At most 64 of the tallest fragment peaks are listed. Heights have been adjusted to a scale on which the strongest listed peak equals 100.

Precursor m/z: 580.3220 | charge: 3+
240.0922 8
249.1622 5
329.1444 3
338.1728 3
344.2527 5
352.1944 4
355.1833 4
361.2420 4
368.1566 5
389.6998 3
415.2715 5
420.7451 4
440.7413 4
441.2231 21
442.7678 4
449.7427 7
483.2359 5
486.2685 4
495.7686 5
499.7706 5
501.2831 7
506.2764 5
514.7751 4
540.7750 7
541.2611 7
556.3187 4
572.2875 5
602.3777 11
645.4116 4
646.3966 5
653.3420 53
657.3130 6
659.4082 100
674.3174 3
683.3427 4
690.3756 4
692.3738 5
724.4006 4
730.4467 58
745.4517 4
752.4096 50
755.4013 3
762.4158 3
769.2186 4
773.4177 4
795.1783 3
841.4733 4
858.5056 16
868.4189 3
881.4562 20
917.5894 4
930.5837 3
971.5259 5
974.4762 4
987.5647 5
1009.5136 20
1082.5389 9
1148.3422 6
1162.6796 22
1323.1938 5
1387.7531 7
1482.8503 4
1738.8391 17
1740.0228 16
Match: THLPGFVEQAGALK(lac)AK
P(correct): 50%
Other candidates: THLPGFVEQAGALKAK(lac) [35%]
The peaks do not settle the modification site.
Protein match: Peroxiredoxin-5, mitochondrial (Prdx5, P99029) | Location: 99-114 | Organism: Mus musculus | Precursor neutral mass: 1737.944 Da
Ions assigned for the leading candidate: 659.41 (y6) | 730.45 (y7) | 653.34 (b6) | 752.41 (b7) | 441.22 (b8 2+) | 1009.51 (b9) | 881.46 (b8) | 858.51 (y8) | 602.38 (y5) | 1387.75 (y13) | 540.78 (b10 2+) | 506.28 (b5) | 987.56 (y9) | 1482.85 (y14-H2O) | 841.47 (y8-NH3) | 352.19 (b3) | 329.14 (int(EQA))

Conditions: Source species: Mus musculus. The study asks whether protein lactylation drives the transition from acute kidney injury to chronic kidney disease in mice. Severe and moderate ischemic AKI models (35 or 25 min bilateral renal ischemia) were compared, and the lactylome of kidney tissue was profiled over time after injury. The sample: material: kidney. Proteolysis was carried out with trypsin. The instrument used was timsTOF Pro. The software merged each recognised isotope cluster into one peak at charge 1.